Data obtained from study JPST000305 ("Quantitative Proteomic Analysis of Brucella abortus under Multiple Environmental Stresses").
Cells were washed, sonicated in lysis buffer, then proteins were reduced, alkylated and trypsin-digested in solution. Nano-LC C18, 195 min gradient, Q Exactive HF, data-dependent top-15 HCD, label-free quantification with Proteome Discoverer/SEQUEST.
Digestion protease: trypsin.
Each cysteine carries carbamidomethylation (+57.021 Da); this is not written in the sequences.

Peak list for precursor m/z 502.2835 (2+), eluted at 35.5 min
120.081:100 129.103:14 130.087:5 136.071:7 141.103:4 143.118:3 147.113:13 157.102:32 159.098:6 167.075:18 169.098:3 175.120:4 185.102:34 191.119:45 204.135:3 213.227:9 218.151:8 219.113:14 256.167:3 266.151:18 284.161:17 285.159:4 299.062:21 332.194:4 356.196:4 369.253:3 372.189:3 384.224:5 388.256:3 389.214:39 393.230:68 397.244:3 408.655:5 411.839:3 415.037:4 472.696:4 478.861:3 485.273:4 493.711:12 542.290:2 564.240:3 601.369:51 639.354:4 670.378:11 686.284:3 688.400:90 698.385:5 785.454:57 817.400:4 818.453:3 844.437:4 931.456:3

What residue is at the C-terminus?
K = lysine.

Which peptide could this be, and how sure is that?
FAPSVIGNAK (confidence 99%)

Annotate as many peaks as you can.
147.11 → y1+
218.15 → y2+
332.19 → y3+
389.21 → y4+
601.37 → y6+
688.40 → y7+
785.45 → y8+
393.23 → y8++
219.11 → b2+
129.10 → y1-H2O+
130.09 → y1-NH3+
372.19 → y4-NH3+
485.27 → y5-NH3+
384.22 → y8-H2O++
191.12 → a2+
141.10 → AP-CO internal
169.10 → AP internal
266.15 → PSV-H2O internal
284.16 → PSV internal
285.16 → IGN internal
356.20 → IGNA internal
397.24 → PSVI internal
120.08 → immonium F

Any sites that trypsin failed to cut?
None present.